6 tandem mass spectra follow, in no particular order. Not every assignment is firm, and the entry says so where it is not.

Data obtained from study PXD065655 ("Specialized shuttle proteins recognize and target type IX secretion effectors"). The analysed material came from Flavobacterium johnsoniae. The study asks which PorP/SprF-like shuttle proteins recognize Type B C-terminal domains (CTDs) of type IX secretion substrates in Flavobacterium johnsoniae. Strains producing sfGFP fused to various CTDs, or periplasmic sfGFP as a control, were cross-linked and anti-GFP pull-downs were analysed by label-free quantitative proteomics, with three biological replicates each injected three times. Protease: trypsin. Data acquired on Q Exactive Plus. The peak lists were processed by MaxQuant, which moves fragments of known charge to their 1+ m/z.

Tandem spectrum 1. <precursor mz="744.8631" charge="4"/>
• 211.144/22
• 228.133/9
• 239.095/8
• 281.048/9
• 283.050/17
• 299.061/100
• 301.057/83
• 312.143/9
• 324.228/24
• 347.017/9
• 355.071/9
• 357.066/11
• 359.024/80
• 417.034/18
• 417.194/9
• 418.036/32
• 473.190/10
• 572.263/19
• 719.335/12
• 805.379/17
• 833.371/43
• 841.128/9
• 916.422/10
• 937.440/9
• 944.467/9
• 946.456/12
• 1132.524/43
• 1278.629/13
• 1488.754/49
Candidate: KVDNDFNLAQDEVELINNVSEAFHSK picked at isotope +1 [50%] / KVDNDFNLAQ[Deamidated]DEVELINNVSEAFHSK [5%]
Either deamidation, or the instrument picked a heavier isotope.
Interpreted peaks under the best match: 211.144: b2-NH3 | 417.194: b7^2+ | 572.263: b5 | 719.335: b6 | 805.379: y7 | 833.371: b7 | 946.456: b8 | 1132.524: y10

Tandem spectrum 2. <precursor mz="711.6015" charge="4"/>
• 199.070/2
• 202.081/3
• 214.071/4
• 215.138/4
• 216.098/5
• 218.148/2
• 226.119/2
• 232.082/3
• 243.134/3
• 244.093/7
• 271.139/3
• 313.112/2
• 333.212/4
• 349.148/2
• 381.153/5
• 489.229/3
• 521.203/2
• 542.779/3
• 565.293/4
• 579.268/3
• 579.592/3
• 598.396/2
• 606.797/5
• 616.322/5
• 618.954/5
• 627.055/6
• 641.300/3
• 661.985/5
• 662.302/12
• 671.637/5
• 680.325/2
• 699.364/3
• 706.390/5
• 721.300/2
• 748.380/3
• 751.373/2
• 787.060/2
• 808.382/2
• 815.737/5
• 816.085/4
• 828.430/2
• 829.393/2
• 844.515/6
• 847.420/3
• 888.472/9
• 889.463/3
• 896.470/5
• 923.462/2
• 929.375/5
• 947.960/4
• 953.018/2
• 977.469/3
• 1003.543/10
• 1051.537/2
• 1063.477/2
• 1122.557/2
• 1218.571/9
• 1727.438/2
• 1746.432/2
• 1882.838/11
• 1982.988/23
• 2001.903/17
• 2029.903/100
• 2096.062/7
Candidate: GVNESNFLAQQSLKDEKFQN[Deamidated]EAFAK [85%]
Formula: C125H191N33O43
Protein: Thiol-disulfide isomerase or thioredoxin (SAMN05444388_101701, A0A1M5H5D7)
Protein positions: 108-132
Interpreted peaks: 218.148: y2 | 271.139: b3 | 565.293: y5 | 606.797: y10^2+ | 662.302: y6-H2O | 680.325: y6 | 699.364: y18^3+ | 748.380: y19^3+ | 808.382: y7 | 828.430: y14^2+ | 947.960: y16-NH3^2+ | 1982.988: y17 | 2096.062: y18

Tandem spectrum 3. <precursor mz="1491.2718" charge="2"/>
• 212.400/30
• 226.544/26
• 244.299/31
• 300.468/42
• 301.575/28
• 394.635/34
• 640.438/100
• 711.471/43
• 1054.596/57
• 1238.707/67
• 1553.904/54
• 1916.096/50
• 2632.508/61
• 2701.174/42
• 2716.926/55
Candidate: GNNPAEANINAFDVTTLAINNDAPIAVIK picked at isotope +1 [50%]
Interpreted peaks: 640.438: y6 | 711.471: y7 | 1054.596: y10 | 1238.707: y12 | 1553.904: y15

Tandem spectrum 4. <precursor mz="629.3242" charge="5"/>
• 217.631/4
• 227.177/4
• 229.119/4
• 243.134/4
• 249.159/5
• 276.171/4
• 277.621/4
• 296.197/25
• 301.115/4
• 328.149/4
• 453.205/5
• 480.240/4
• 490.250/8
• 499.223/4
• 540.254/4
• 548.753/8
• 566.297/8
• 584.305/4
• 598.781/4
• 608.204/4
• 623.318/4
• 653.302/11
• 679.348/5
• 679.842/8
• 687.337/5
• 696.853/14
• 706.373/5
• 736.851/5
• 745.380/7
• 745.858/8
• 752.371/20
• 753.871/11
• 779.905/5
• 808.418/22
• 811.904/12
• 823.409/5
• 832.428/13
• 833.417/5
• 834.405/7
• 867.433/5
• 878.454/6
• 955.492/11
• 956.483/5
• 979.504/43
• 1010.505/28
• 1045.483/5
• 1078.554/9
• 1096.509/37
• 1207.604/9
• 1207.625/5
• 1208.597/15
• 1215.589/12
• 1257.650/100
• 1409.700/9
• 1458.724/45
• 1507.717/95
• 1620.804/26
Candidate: LTVPGN[Deamidated]HFVVASGELIN[Deamidated]GQEVFSADHFKK [80%]
Interpreted peaks: 227.177: int. LI | 229.119: int. IN[Deamidated] | 243.134: int. EL | 276.171: int. FK | 296.197: b3-H2O | 301.115: int. N[Deamidated]GQ | 490.250: y8^2+ | 653.302: int. PGN[Deamidated]HFV | 696.853: y12^2+ | 745.858: y13-NH3^2+ | 808.418: y22^3+ | 832.428: y7 | 867.433: b8 | 979.504: y8 | 1010.505: y28^3+ | 1078.554: y9 | 1207.604: y10 | 1409.700: b14 | 1507.717: y13 | 1620.804: y14

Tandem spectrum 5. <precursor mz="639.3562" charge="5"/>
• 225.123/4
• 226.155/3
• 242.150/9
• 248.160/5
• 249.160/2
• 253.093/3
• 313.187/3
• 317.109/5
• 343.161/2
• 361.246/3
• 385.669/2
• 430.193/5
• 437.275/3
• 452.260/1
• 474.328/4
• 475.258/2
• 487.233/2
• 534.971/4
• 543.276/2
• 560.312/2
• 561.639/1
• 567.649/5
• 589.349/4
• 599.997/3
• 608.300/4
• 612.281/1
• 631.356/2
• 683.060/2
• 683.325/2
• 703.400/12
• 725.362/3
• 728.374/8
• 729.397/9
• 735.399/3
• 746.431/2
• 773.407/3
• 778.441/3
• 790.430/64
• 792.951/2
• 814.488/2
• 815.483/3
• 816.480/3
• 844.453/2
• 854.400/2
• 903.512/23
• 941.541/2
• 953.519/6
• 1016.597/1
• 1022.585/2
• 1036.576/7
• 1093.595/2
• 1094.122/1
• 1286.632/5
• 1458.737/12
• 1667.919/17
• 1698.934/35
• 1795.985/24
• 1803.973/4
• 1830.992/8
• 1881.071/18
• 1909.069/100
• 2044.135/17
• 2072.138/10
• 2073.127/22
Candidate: IQAFMANPKPLAIVH[Carbamidomethyl]DPLYIISNDLLTK [15%] / IQAFM[Carbamidomethyl]ANPKPLAIVHDPLYIISNDLLTK [10%] / IQAFMANPKPLAIVHD[Carbamidomethyl]PLYIISNDLLTK [10%] / IQAFMANPK[Carbamidomethyl]PLAIVHDPLYIISNDLLTK [5%]
The peaks do not settle the modification site.
Interpreted peaks under the best match: 225.123: b2-NH3 | 242.150: b2 | 248.160: y2 | 313.187: b3 | 317.109: int. SND | 343.161: int. NDL | 361.246: y3 | 430.193: int. ISND | 452.260: y8^2+ | 474.328: y4 | 589.349: y5 | 599.997: y15^3+ | 703.400: y6 | 773.407: y7-NH3 | 790.430: y7 | 903.512: y8 | 1016.597: y9

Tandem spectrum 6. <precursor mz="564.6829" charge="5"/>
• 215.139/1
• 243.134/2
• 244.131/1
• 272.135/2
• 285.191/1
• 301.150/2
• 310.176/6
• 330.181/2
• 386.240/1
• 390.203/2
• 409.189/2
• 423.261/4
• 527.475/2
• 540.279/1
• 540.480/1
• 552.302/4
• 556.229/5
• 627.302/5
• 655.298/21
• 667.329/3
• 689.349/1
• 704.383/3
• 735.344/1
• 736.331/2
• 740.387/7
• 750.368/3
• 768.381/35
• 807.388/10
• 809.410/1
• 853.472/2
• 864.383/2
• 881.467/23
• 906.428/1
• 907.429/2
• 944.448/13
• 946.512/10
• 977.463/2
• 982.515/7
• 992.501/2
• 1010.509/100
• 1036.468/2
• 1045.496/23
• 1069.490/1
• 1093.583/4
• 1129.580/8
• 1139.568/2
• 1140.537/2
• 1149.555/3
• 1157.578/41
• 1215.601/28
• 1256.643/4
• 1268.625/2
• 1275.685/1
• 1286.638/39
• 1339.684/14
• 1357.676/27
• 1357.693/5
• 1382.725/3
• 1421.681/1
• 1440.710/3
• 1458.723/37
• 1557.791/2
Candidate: unidentified